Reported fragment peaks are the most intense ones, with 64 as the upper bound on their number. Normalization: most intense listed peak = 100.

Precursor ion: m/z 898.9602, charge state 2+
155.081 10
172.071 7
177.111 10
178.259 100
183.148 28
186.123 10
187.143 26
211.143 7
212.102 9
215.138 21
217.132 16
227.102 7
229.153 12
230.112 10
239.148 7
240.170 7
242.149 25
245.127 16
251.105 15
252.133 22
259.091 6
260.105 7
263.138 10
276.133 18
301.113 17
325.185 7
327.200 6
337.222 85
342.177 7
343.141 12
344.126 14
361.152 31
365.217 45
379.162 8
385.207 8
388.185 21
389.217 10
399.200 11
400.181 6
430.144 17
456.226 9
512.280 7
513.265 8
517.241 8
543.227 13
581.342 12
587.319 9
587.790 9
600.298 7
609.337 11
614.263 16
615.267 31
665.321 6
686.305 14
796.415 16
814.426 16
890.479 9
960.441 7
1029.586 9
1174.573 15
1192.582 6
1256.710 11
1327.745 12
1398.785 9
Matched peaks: 187.143: a2 | 215.138: b2 | 251.105: y2 | 361.152: y3-H2O | 379.162: y3 | 385.207: b4-H2O | 513.265: b5-H2O | 587.319: y5-H2O | 600.298: b6-H2O | 814.426: b8-H2O | 1174.573: b11-H2O | 1192.582: b11
Top hit: TISTQSTIMQTIIQMT, 90%
PTMs: none; Formula: C75H133N19O27S2; Calculated mass: 1795.9060 Da; Mass error: -0.1 ppm; Cleavages seen: 4 of 15; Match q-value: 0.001; Residues whose order the peaks leave open: T1-I2, S3-T11, M15-T16

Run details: Enzyme: trypsin. For these measurements the instrument was Orbitrap Fusion Lumos and fragmentation was done by HCD.